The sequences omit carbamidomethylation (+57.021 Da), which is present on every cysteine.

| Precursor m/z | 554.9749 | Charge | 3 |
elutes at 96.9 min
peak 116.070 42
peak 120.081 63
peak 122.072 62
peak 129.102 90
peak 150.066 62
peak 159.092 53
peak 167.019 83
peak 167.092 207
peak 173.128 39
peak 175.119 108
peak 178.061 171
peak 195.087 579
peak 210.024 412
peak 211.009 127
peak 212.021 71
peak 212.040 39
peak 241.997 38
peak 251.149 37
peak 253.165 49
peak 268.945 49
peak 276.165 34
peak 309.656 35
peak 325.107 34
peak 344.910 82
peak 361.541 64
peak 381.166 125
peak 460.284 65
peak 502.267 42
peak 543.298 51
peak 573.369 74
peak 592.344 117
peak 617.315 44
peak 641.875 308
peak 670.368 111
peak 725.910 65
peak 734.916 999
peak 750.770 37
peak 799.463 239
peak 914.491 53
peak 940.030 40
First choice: GHWVLRDPEIAITR (very strong)
Modifications: none
Elemental formula: C75H119N23O20
Mass error: +1.6 ppm
Cleavages seen: 9 of 13
Peaks accounted for: 159.09 is imm(W), 167.09 is a2+, 175.12 is y1+, 195.09 is b2+, 276.17 is y2+, 381.17 is b3+, 460.28 is y4+, 573.37 is y5+, 592.34 is y10++, 641.88 is y11++, 725.91 is y12-H2O++, 734.92 is y12++, 799.46 is y7+, 914.49 is y8+

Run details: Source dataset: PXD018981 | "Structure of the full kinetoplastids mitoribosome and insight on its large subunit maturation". The study's record names Leishmania tarentolae and Trypanosoma cruzi cruzi. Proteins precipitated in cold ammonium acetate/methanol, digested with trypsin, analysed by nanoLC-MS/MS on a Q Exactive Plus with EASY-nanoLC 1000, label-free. Peptides were produced with trypsin as the protease.